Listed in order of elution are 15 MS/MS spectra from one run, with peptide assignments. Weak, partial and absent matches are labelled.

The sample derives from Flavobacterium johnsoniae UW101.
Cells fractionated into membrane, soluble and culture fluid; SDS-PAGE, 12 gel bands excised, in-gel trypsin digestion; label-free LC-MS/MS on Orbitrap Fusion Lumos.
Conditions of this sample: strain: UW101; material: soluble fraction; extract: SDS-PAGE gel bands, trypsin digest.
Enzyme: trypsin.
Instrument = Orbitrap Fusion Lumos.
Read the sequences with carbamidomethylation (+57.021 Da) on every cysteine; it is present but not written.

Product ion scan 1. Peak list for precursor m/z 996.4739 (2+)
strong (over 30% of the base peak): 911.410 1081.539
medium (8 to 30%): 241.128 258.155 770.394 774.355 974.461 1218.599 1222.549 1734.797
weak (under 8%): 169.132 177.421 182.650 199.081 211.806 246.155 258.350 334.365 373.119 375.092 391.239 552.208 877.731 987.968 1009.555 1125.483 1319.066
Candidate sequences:
1. TRPVAMNPVDHPMGGGE(+14.02)GR (weak, 40%)
Observed mass: 1990.933 Da
Interpreted peaks: 911.410 (y(9)+) | 1081.539 (b(10)+) | 1734.797 (y(17)+) | 241.128 (b(2)-NH3+) | 774.355 (y(8)+) | 258.155 (b(2)+) | 1222.549 (y(12)+) | 1218.599 (b(11)+) | 770.394 (b(7)+) | 987.968 (p-NH3++)

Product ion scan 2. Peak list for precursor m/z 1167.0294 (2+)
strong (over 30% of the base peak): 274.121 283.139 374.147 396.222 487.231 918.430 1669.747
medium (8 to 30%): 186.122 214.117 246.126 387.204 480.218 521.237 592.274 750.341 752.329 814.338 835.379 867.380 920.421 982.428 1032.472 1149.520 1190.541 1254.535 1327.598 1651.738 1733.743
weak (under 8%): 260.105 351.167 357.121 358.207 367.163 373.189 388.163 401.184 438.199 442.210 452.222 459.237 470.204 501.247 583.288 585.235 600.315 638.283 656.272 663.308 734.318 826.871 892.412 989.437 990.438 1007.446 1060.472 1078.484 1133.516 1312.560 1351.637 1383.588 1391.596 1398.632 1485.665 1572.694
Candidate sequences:
1. NVCLIPSSAHGTNPASAAM(+15.99)AGM(+31.99)K (moderate, 75%)
Observed mass: 2332.044 Da
Interpreted peaks: 374.147 (b(3)+) | 1669.747 (y(18)-CH4SO+) | 487.231 (b(4)+) | 283.139 (internal NPA) | 918.430 (y(10)-CH4SO+) | 274.121 (internal CL) | 214.117 (b(2)+) | 186.122 (a(2)+) | 1733.743 (y(18)+) | 835.379 (y(18)-CH4SO++) | 1190.541 (y(13)-CH4SO+) | 982.428 (y(10)+) | 246.126 (internal CL-CO) | 1327.598 (y(14)-CH4SO+) | 387.204 (internal CLI) | 592.274 (y(6)-CH4SO+) | 867.380 (y(18)++) | 750.341 (y(8)-CH4SO+) | 521.237 (y(5)-CH4SO+) | 1254.535 (y(13)+) | 1032.472 (y(11)-CH4SO+) | 480.218 (internal PSSAH) | 814.338 (y(8)+) | 459.237 (a(4)+) | 600.315 (b(5)+) | 367.163 (y(3)+) | 1060.472 (y(21)++) | 656.272 (y(6)+) | 438.199 (y(4)+) | 1351.637 (b(13)+) | 663.308 (y(7)-CH4SO+) | 357.121 (b(3)-NH3+) | 1133.516 (y(12)-CH4SO+) | 583.288 (b(5)-NH3+) | 1398.632 (y(15)-CH4SO+) | 373.189 (internal VCL) | 585.235 (y(5)+) | 470.204 (b(4)-NH3+) | 1391.596 (y(14)+) | 1572.694 (y(17)-CH4SO+) | 1485.665 (y(16)-CH4SO+) | 260.105 (internal VC)

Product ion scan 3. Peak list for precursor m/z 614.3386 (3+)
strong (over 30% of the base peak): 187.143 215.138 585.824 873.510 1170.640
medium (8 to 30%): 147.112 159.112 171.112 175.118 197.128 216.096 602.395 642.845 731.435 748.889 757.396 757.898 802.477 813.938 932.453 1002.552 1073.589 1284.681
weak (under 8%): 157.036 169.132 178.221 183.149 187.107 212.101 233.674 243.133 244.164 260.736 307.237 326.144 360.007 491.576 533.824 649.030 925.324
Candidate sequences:
1. TLIGATNPAEAAEGTIR(+28.03)K (strong, 85%)
Calculated monoisotopic mass: 1840.0054 Da
Share of listed intensity explained: 76%
Observed mass: 1839.994 Da
Stretches of unproven order: T1-L2, G4-T6, G14-R17
Interpreted peaks: 187.143 (a(2)+) | 1170.640 (y(11)+) | 215.138 (b(2)+) | 873.510 (y(8)+) | 585.824 (y(11)++) | 1002.552 (y(9)+) | 731.435 (y(6)+) | 757.898 (y(15)++ iso1) | 802.477 (y(7)+) | 602.395 (y(5)+) | 1284.681 (y(12)+) | 757.396 (y(15)++) | 748.889 (y(15)-NH3++) | 147.112 (y(1)+) | 216.096 (internal TN) | 1073.589 (y(10)+) | 813.938 (y(16)++) | 171.112 (internal IG) | 642.845 (y(12)++) | 197.128 (b(2)-H2O+) | 212.101 (internal NP)

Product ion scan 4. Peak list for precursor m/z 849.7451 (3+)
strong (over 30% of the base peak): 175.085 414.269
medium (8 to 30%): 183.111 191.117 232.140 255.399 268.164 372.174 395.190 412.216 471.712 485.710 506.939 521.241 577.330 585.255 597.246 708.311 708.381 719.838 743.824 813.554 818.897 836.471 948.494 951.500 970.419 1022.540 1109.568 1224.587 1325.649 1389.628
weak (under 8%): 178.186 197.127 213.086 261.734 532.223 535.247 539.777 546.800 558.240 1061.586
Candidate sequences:
1. AFW(+15.99)HSTSHVM(+15.99)AQALEELYPGIK (very weak, 35%)
Observed mass: 2546.213 Da
Interpreted peaks: 414.269 (y(4)+) | 743.824 (b(13)++) | 191.117 (a(2)+) | 577.330 (y(5)+) | 708.311 (b(12)++) | 268.164 (internal PGI) | 485.710 (b(8)++) | 948.494 (y(8)+) | 970.419 (b(8)+) | 372.174 (internal LEE) | 1061.586 (y(9)+) | 535.247 (b(9)++) | 558.240 (b(4)+)

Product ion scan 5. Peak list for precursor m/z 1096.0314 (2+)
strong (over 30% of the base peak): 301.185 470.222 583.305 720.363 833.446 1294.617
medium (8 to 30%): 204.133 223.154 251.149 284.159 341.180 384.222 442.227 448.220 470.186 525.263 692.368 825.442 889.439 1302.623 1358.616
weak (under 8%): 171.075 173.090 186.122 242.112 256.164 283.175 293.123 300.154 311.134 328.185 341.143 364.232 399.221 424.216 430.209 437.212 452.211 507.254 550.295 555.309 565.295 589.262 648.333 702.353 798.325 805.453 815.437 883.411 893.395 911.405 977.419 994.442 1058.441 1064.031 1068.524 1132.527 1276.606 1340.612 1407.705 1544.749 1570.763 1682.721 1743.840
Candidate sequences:
1. (+26.02)-SGIGEIHIPENEPGSSIM(+15.99)PGK (strong, 90%)
Calculated monoisotopic mass: 2190.0627 Da
Share of listed intensity explained: 88%
Observed mass: 2190.048 Da
Stretches of unproven order: S1-G2, P9-E10, N11-E12, P13-S15, S16-I17, G20-K21
Interpreted peaks: 720.363 (b(7)+) | 470.222 (b(5)+) | 301.185 (y(3)+) | 833.446 (b(8)+) | 1294.617 (y(13)-CH4SO+) | 583.305 (b(6)+) | 1358.616 (y(13)+) | 825.442 (y(9)-CH4SO+) | 692.368 (a(7)+) | 1302.623 (b(12)+) | 889.439 (y(9)+) | 384.222 (y(4)-CH4SO+) | 341.180 (b(4)+) | 251.149 (internal IH) | 448.220 (y(4)+) | 284.159 (b(3)+) | 204.133 (y(2)+) | 223.154 (internal IH-CO) | 470.186 (internal PENE) | 442.227 (a(5)+) | 171.075 (b(2)+) | 300.154 (internal IGE) | 452.211 (b(5)-H2O+) | 805.453 (a(8)+) | 364.232 (internal IHI) | 256.164 (a(3)+) | 702.353 (b(7)-H2O+) | 1407.705 (y(14)-CH4SO+) | 589.262 (internal PGSSIM(+15.99)) | 555.309 (a(6)+) | 437.212 (internal GEIH) | 283.175 (y(3)-H2O+) | 565.295 (b(6)-H2O+) | 341.143 (internal PEN) | 430.209 (y(4)-H2O+) | 1340.612 (y(13)-H2O+) | 1064.031 (p-CH4SO++) | 648.333 (y(6)+) | 1132.527 (y(11)+) | 1068.524 (y(11)-CH4SO+) | 815.437 (b(8)-H2O+) | 1743.840 (b(17)+) | 242.112 (internal PGS) | 186.122 (y(2)-H2O+)

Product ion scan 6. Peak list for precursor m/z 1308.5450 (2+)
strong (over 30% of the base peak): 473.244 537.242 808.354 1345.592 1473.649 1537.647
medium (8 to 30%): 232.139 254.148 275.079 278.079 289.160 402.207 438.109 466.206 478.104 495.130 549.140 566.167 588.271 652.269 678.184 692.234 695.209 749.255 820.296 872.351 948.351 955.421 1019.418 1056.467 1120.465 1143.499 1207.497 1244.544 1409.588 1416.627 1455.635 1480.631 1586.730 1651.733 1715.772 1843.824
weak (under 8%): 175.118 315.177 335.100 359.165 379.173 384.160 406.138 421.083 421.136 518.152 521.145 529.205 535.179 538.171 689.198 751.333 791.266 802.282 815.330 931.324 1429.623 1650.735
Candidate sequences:
1. GTICNM(+31.99)GAEIGATTSTFGYDASM(+15.99)GR (strong, 90%)
Calculated monoisotopic mass: 2615.0938 Da
Share of listed intensity explained: 82%
Observed mass: 2615.075 Da
Stretches of unproven order: G1-E9
Interpreted peaks: 1473.649 (y(15)-CH4SO+) | 473.244 (y(5)-CH4SO+) | 1345.592 (y(13)-CH4SO+) | 1537.647 (y(15)+) | 808.354 (y(8)-CH4SO+) | 537.242 (y(5)+) | 1143.499 (y(11)-CH4SO+) | 1586.730 (y(16)-CH4SO+) | 872.351 (y(8)+) | 1244.544 (y(12)-CH4SO+) | 955.421 (y(9)-CH4SO+) | 1056.467 (y(10)-CH4SO+) | 1715.772 (y(17)-CH4SO+) | 438.109 (internal CNM(+31.99)) | 1019.418 (y(9)+) | 588.271 (y(6)-CH4SO+) | 692.234 (b(6)-NH3+) | 1409.588 (b(14)+) | 1416.627 (y(14)-CH4SO+) | 652.269 (y(6)+) | 1207.497 (b(12)+) | 232.139 (y(2)+) | 402.207 (y(4)-CH4SO+) | 1120.465 (y(10)+) | 254.148 (b(3)-H2O+) | 466.206 (y(4)+) | 749.255 (b(7)-NH3+) | 1843.824 (y(19)-CH4SO+) | 1480.631 (y(14)+) | 948.351 (b(9)-H2O+) | 820.296 (b(8)-NH3+) | 1651.733 (y(16)+ iso1) | 495.130 (internal CNM(+31.99)G) | 529.205 (b(5)-NH3+) | 406.138 (internal NM(+31.99)GA) | 1650.735 (y(16)+) | 751.333 (y(7)-CH4SO+) | 335.100 (internal NM(+31.99)G) | 815.330 (y(7)+) | 315.177 (y(3)-CH4SO+) | 175.118 (y(1)+) | 421.136 (internal M(+31.99)GAE) | 379.173 (y(3)+)

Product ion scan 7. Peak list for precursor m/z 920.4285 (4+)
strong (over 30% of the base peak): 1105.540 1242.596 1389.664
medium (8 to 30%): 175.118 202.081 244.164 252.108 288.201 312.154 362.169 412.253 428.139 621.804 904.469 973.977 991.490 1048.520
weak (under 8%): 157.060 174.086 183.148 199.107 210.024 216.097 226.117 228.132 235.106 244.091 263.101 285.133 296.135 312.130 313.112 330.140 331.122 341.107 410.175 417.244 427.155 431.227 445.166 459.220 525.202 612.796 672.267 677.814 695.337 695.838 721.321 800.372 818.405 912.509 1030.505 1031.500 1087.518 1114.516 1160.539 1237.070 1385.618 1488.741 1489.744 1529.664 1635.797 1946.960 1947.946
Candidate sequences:
1. NSQDFVQNKFNTGHN(+0.98)PVDFVFHGGSGSTLEEIR (weak, 45%)
2. NSQDFVQN(+0.98)KFNTGHNPVDFVFHGGSGSTLEEIR (very weak, 20%)
3. NSQDFVQNKFN(+0.98)TGHNPVDFVFHGGSGSTLEEIR (very weak, 15%)
4. NSQDFVQ(+0.98)NKFNTGHNPVDFVFHGGSGSTLEEIR (very weak, 5%)
Observed mass: 3677.685 Da
Interpreted peaks for the first candidate: 1105.540 (y(11)+) | 1389.664 (y(13)+) | 1242.596 (y(12)+) | 1048.520 (y(10)+) | 288.201 (y(2)+) | 973.977 (y(18)++) | 621.804 (y(12)++) | 904.469 (y(8)+) | 991.490 (y(9)+) | 175.118 (y(1)+) | 428.139 (b(4)-NH3+) | 252.108 (internal HGG) | 312.154 (internal N(+0.98)PV) | 362.169 (internal DFV) | 202.081 (b(2)+) | 410.175 (internal NTGH) | 244.091 (internal QD) | 1031.500 (y(19)++) | 417.244 (y(3)+) | 174.086 (a(2)+) | 263.101 (internal DF) | 285.133 (internal FH) | 459.220 (internal PVDF) | 818.405 (y(15)++) | 1030.505 (y(10)-H2O+) | 445.166 (b(4)+) | 695.838 (y(13)++ iso1) | 1635.797 (y(15)+) | 313.112 (b(3)-NH3+) | 331.122 (internal SQD) | 1489.744 (y(14)+ iso1) | 695.337 (y(13)++) | 296.135 (internal TGH) | 612.796 (y(12)-H2O++) | 1946.960 (y(18)+) | 235.106 (internal DF-CO) | 216.097 (internal SQ) | 427.155 (b(4)-H2O+) | 228.132 (internal VQ) | 800.372 (b(14)-H2O++) | 330.140 (b(3)+) | 1488.741 (y(14)+) | 312.130 (b(3)-H2O+)

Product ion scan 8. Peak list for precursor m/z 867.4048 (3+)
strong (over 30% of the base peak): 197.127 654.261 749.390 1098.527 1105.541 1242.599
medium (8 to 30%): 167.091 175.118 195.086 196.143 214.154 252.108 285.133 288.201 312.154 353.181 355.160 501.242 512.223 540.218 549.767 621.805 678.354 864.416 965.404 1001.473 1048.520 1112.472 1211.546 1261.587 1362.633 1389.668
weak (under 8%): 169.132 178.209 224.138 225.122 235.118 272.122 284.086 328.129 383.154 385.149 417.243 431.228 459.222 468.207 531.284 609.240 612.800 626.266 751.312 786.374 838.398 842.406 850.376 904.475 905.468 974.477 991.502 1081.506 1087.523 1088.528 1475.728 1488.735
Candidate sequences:
1. FN(-17.03)TGHNPVDFVFHGGSGSTLEEIR (moderate, 70%)
Observed mass: 2599.193 Da
Interpreted peaks: 1105.541 (y(11)+) | 654.261 (b(6)+) | 197.127 (internal PV) | 1242.599 (y(12)+) | 512.223 (a(5)+) | 175.118 (y(1)+) | 1048.520 (y(10)+) | 288.201 (y(2)+) | 540.218 (b(5)+) | 1389.668 (y(13)+) | 965.404 (b(9)+) | 312.154 (internal PVD) | 252.108 (internal HN) | 621.805 (y(12)++) | 1112.472 (b(10)+) | 167.091 (internal GH-CO) | 1211.546 (b(11)+) | 285.133 (internal FH) | 195.086 (internal GH) | 169.132 (internal PV-CO) | 904.475 (y(8)+) | 385.149 (b(4)-H2O+) | 751.312 (b(7)+) | 974.477 (y(9)-NH3+) | 991.502 (y(9)+) | 417.243 (y(3)+) | 850.376 (b(8)+) | 1088.528 (y(11)-H2O+ iso1) | 1087.523 (y(11)-H2O+) | 328.129 (b(3)-H2O+) | 626.266 (a(6)+) | 1488.735 (y(14)+) | 459.222 (internal PVDF) | 612.800 (y(12)-H2O++)

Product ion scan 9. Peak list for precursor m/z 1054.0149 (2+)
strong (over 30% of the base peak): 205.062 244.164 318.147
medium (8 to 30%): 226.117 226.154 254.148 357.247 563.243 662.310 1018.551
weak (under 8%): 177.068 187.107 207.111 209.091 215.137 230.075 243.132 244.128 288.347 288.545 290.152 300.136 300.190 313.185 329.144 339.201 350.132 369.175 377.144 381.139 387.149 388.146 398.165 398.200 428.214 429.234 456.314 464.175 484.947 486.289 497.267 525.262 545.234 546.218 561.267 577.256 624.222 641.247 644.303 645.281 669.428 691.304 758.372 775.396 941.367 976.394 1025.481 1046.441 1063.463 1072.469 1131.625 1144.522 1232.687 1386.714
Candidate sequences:
1. M(+15.99)GLN(+0.98)GVDNGTISFDNVVIPK (weak, 55%)
2. M(+15.99)GLNGVDN(+0.98)GTISFDNVVIPK (very weak, 30%)
Observed mass: 2106.015 Da
Interpreted peaks for the first candidate: 244.164 (y(2)+) | 318.147 (b(3)+) | 205.062 (b(2)+) | 226.154 (y(2)-H2O+) | 357.247 (y(3)+) | 254.148 (b(3)-CH4SO+) | 1018.551 (y(9)+) | 464.175 (internal SFDN) | 329.144 (internal VDN) | 456.314 (y(4)+) | 1386.714 (y(13)-NH3+) | 428.214 (internal DNVV) | 387.149 (internal N(+0.98)GVD) | 313.185 (internal NVV) | 350.132 (internal SFD) | 525.262 (b(6)-CH4SO+) | 177.068 (a(2)+) | 388.146 (internal DNGT) | 976.394 (b(10)+) | 1072.469 (b(11)-NH3+) | 1131.625 (y(10)+) | 1232.687 (y(11)+) | 290.152 (a(3)+) | 300.136 (b(3)-H2O+) | 377.144 (internal FDN) | 369.175 (b(4)-CH4SO+) | 1025.481 (b(11)-CH4SO+) | 669.428 (y(6)+) | 215.137 (internal TI) | 230.075 (internal DN)

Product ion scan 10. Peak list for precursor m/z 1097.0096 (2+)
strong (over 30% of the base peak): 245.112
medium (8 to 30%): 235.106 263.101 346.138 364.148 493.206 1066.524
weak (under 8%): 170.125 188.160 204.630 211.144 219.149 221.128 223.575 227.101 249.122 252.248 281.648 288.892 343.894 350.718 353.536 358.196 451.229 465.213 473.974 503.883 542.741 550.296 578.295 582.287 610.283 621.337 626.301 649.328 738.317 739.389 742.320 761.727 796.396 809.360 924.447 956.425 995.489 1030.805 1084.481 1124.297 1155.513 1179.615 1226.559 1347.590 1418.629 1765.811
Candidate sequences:
1. DFTFVCPTELHAFQAALPE (strong, 90%)
Calculated monoisotopic mass: 2192.0248 Da
Share of listed intensity explained: 59%
Observed mass: 2192.005 Da
Stretches of unproven order: D1-F2, F4-V5, C6-H11, F13-A16, P18-E19
Interpreted peaks: 245.112 (y(2)+) | 346.138 (b(3)-H2O+) | 493.206 (b(4)-H2O+) | 364.148 (b(3)+) | 235.106 (a(2)+) | 263.101 (b(2)+) | 649.328 (internal PTELHA) | 249.122 (internal FT) | 610.283 (b(5)+) | 358.196 (y(3)+) | 1347.590 (b(11)+) | 221.128 (internal FT-CO) | 1418.629 (b(12)+) | 451.229 (internal ELHA) | 211.144 (internal LP) | 227.101 (y(2)-H2O+) | 582.287 (a(5)+)

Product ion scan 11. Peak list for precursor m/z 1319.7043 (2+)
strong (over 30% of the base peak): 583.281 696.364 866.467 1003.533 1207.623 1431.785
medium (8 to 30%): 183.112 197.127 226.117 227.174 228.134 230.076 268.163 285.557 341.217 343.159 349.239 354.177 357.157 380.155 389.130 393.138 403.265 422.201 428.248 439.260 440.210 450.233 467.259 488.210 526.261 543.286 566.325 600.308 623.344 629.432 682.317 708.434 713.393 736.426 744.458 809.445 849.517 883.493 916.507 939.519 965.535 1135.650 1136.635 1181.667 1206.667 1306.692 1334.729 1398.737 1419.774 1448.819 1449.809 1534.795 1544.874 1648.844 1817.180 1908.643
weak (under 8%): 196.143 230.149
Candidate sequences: no reliable match
Observed mass: 2637.394 Da

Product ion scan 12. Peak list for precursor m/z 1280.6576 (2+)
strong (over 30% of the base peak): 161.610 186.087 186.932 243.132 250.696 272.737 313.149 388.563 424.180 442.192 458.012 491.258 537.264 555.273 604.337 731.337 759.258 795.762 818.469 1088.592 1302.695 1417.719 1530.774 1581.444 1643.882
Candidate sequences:
1. SN(-17.03)KEIYAQLIDDVNGVTILAASSR (very weak, 30%)
Observed mass: 2559.301 Da
Interpreted peaks: 442.192 (b(4)+) | 1417.719 (y(14)+) | 424.180 (b(4)-H2O+) | 1088.592 (y(11)+) | 313.149 (b(3)+) | 1302.695 (y(13)+) | 555.273 (b(5)+) | 1643.882 (y(16)+) | 818.469 (y(8)+) | 491.258 (y(5)+) | 537.264 (b(5)-H2O+) | 243.132 (internal EI) | 604.337 (y(6)+)

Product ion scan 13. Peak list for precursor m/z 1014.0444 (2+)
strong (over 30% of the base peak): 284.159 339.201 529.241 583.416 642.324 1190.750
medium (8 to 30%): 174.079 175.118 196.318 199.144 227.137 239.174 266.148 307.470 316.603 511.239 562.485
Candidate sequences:
1. (+26.02)-LSGMNLVVNDLDM(+15.99)PLIIK (weak, 40%)
Observed mass: 2026.074 Da
Interpreted peaks: 642.324 (b(6)+) | 529.241 (b(5)+) | 284.159 (b(3)+) | 583.416 (y(5)+) | 199.144 (a(2)+) | 227.137 (b(2)+) | 266.148 (b(3)-H2O+)

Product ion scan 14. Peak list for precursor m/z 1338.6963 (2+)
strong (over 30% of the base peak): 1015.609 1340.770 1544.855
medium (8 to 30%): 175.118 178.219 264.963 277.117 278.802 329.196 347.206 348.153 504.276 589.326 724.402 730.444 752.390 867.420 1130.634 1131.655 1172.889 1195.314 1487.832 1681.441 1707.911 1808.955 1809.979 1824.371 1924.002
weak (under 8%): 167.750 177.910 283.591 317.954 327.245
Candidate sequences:
1. KAFELYDTYGFPIDLTALILSER at M+1 (very strong, 99%)
Calculated monoisotopic mass: 2674.3894 Da
Share of listed intensity explained: 75%
Observed mass: 2675.378 Da (M+1 peak)
Stretches of unproven order: K1-F3, E4-L5, P12-I13, L15-A17, L20-E22
Interpreted peaks: 1340.770 (y(12)+) | 1544.855 (y(14)+) | 1015.609 (y(9)+) | 277.117 (internal FE) | 1707.911 (y(15)+) | 1487.832 (y(13)+) | 504.276 (y(4)+) | 867.420 (b(7)+) | 1924.002 (y(17)+) | 724.402 (a(6)+) | 348.153 (internal AFE) | 347.206 (b(3)+) | 1808.955 (y(16)+) | 752.390 (b(6)+) | 730.444 (y(6)+) | 175.118 (y(1)+) | 589.326 (b(5)+) | 1130.634 (y(10)+) | 329.196 (b(3)-H2O+)

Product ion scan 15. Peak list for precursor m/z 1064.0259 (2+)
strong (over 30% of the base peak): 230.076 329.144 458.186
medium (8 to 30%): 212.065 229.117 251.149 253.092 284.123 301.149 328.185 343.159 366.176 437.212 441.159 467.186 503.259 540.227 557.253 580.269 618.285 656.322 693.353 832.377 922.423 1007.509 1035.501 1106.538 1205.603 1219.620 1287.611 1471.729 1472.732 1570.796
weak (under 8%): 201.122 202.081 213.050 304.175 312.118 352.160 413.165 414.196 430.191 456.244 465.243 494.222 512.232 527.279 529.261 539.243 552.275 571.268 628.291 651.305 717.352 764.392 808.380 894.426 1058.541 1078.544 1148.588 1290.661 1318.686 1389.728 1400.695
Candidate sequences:
1. DNVEVVAINDLLDVDHLAY (very strong, 99%)
Calculated monoisotopic mass: 2126.0532 Da
Share of listed intensity explained: 71%
Observed mass: 2126.037 Da
Stretches of unproven order: D1-N2, N9-D10, H16-Y19
Interpreted peaks: 230.076 (b(2)+) | 329.144 (b(3)+) | 458.186 (b(4)+) | 557.253 (b(5)+) | 343.159 (internal NVE) | 229.117 (internal VE) | 441.159 (b(4)-NH3+) | 328.185 (internal VEV) | 503.259 (y(4)+) | 540.227 (b(5)-NH3+) | 366.176 (internal DHL) | 251.149 (internal HL) | 467.186 (internal DVDH) | 1472.732 (y(13)+ iso1) | 1570.796 (y(14)+) | 1471.729 (y(13)+) | 253.092 (internal DH) | 656.322 (b(6)+) | 437.212 (internal DHLA) | 618.285 (y(5)+) | 1287.611 (y(11)+) | 212.065 (b(2)-H2O+) | 301.149 (a(3)+) | 832.377 (y(7)+) | 430.191 (a(4)+) | 456.244 (internal INDL) | 352.160 (internal VDH) | 202.081 (a(2)+) | 539.243 (b(5)-H2O+) | 529.261 (a(5)+) | 312.118 (b(3)-NH3+) | 213.050 (b(2)-NH3+) | 201.122 (internal VE-CO) | 414.196 (internal AIND) | 1400.695 (y(12)+) | 1058.541 (y(9)+) | 717.352 (y(6)+) | 465.243 (internal VDHL)